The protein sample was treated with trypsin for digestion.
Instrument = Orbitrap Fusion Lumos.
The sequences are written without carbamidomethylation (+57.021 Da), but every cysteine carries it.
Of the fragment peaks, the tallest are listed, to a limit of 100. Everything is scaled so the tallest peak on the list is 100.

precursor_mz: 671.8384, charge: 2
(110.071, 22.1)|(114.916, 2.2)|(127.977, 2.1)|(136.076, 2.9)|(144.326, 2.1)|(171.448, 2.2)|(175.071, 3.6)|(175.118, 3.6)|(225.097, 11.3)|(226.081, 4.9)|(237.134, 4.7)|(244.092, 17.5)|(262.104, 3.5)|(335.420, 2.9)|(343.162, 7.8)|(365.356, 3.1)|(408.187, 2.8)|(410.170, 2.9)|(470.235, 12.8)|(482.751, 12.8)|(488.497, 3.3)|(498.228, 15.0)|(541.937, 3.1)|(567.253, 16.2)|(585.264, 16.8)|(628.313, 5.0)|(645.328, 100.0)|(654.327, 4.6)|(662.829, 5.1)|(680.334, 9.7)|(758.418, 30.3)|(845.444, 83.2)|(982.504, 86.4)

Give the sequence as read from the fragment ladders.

The precursor at m/z 671.8384, charge 2+, has a neutral mass of 1341.662 Da.

Stepping through the y ions from the C-terminus, beginning from water plus a proton (19.018):
y1 175.118: +156.100 = R
y? 645.328: +470.210 = residues left unassigned
y? 758.418: +113.090 = L/I
y? 845.444: +87.026 = S
y? 982.504: +137.060 = H
The last y ion falls 360.17 short of MH+, which corresponds to residues left unassigned

Starting from a proton (1.007), the b series reads from the N-terminus:
b2 175.071: +174.064 = perhaps S + S
b3 262.104: +87.033 = S
b5 498.228: +236.124 = a gap, perhaps H + V
b6 585.264: +87.036 = S

Across the two ladders, b 262.104 to the complement of y 982.504: 99.07 = V

Partial sequence: [174.064]SVHSL[470.210]R. L = Leu or Ile.

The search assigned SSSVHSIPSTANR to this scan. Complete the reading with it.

SS weighs 174.064, for the gap of 174.064.
PSTAN weighs 470.213, for the gap of 470.210.
Calculated mass 1341.664 Da; observed 1341.662 Da.

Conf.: 0.99
Peak labels:
* 645.328 = y6
* 982.504 = y9
* 845.444 = y8
* 758.418 = y7
* 110.071 = Imm-H
* 244.092 = b3-H2O
* 585.264 = b6
* 567.253 = b6-H2O
* 498.228 = b5
* 470.235 = a5
* 482.751 = y9-H2O++
* 225.097 = HS internal
* 680.334 = b7-H2O
* 343.162 = b4-H2O
* 662.829 = p-H2O++
* 237.134 = VH internal
* 175.118 = y1
* 175.071 = b2
* 262.104 = b3